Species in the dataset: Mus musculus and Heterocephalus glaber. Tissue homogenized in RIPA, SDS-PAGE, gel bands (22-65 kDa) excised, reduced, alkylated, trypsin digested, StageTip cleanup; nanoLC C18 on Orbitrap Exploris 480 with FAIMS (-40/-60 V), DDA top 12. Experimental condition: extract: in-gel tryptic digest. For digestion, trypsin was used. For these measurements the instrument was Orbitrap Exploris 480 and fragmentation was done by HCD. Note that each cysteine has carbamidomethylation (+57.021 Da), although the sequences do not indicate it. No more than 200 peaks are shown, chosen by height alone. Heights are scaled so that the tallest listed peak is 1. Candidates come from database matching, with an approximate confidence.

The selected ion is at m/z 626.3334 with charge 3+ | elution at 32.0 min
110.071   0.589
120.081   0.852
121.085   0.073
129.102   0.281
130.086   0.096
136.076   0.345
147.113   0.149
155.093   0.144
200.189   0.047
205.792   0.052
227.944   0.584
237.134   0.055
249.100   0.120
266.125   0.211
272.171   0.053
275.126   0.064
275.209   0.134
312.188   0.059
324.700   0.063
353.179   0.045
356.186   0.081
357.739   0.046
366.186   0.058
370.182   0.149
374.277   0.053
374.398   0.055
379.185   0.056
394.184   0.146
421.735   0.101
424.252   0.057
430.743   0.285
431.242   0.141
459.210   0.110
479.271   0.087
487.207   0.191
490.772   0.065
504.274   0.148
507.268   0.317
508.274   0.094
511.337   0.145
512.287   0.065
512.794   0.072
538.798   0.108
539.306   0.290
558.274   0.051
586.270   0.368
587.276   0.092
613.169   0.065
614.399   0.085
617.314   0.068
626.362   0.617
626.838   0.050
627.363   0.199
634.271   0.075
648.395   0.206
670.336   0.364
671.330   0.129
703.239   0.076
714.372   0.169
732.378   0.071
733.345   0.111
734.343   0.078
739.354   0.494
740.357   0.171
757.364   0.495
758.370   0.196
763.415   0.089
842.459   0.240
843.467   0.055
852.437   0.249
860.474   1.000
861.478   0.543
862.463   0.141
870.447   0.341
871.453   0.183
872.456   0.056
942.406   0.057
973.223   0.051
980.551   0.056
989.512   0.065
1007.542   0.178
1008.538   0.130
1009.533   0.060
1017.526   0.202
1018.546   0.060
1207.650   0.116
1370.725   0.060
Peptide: HQGALYSLFPDHHVKK, 99%
Error: +2.1 ppm
Bond coverage: 13 of 15
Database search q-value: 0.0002
Neutral mass: 1875.978 Da
Residues whose order the peaks leave open: H1-Q2, G3-A4
Labelled peaks: y7 860.474; immonium F 120.081; immonium H 110.071; y7 iso1 861.478; b7 757.364; b7-H2O 739.354; int(PDHHV) 586.270; b6 670.336; immonium Y 136.076; b8 870.447; b5 507.268; y7²⁺ 430.743; y1-H2O 129.102; b8-H2O 852.437; y7-H2O 842.459; b2 266.125; y5 648.395; b9 1017.526; b7 iso1 758.370; int(PDHH) 487.207; b8 iso1 871.453; y8 1007.542; b7-H2O iso1 740.357; int(PDHHVK) 714.372; b7-H2O²⁺ 370.182; y1 147.113; y8²⁺ 504.274; b4 394.184; y4 511.337; y7²⁺ iso1 431.242; y2 275.209; y8 iso1 1008.538; b2-NH3 249.100; y10 1207.650; y7-H2O²⁺ 421.735; y1-NH3 130.086; b5 iso1 508.274; int(PDHHV) iso1 587.276; y6 763.415; a5 479.271; immonium F iso1 121.085; int(HH) 275.126; y5²⁺ 324.700; y8 iso2 1009.533; y11 1370.725; a4 366.186; b7²⁺ 379.185; b8 iso2 872.456; y7-H2O iso1 843.467; int(HV) 237.134; y3 374.277